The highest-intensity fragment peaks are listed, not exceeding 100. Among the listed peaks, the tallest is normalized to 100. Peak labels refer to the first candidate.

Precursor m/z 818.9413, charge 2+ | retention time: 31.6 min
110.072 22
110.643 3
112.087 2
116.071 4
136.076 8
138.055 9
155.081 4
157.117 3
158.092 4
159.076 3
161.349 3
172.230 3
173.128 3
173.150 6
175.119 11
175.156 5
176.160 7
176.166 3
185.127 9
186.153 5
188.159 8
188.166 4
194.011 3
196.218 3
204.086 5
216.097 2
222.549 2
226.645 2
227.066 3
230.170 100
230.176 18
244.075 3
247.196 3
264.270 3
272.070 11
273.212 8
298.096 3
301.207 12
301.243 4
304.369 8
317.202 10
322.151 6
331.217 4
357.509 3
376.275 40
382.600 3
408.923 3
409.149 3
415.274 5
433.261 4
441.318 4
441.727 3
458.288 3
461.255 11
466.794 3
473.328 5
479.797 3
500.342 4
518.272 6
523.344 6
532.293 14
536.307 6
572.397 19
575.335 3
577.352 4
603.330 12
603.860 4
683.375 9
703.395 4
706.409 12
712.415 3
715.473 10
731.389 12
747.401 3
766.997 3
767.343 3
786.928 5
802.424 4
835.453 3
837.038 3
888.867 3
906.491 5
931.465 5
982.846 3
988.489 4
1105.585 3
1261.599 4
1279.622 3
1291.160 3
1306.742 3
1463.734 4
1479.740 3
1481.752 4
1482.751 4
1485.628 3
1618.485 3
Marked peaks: 376.28 y1; 536.31 y2; 706.41 y4; 835.45 y5; 906.49 y6; 1105.59 y8; 317.20 b1; 461.26 b3; 532.29 b4; 603.33 b5; 731.39 b6; 802.42 b7; 931.47 b8; 988.49 b9; 1261.60 b11; 433.26 a3; 575.34 a5; 703.40 a6; 216.10 internal GSA; 230.17 tag ion
Hits:
1. (+229.16)-SGSAAQAEGLC(+57.02)K(+229.16) (99%)
Elemental formula: C62[13C]8H119N17[15N]2O23S
Calculated monoisotopic mass: 1635.8656 Da
Intensity explained: 40%
Bond coverage: 10 of 11
Residues whose order the peaks leave open: G2-S3

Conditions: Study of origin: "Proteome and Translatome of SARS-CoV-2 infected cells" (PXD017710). Species sampled: Homo sapiens. Recorded for this sample: run type: fraction series; material: cells; fraction: 3. Proteolysis was carried out with trypsin. Recorded with HCD fragmentation (instrument: Q Exactive HF).